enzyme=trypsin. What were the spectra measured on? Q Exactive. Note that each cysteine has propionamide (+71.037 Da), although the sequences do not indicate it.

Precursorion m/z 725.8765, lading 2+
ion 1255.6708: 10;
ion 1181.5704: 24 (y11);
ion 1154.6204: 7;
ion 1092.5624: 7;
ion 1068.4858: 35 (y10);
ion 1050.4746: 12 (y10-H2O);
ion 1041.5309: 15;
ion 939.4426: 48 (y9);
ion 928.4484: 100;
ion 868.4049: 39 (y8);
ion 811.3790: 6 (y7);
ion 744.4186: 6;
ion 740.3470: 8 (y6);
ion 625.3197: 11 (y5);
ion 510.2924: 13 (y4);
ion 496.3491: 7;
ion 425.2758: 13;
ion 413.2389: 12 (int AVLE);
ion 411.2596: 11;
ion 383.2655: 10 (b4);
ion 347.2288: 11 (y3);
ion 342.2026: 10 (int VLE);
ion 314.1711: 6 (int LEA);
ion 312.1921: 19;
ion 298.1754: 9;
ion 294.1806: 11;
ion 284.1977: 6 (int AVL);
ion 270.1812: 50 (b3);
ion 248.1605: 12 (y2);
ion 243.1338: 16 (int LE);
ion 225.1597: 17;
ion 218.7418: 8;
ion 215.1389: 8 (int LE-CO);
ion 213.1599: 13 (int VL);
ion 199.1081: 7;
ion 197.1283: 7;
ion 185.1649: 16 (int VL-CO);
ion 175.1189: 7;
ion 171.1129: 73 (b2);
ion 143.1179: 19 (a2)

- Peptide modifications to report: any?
  No.

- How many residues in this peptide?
  Residue count: 14.

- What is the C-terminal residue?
  K = lysine.

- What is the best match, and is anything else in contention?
  VAVLEAGADDYVTK (confidence 99%)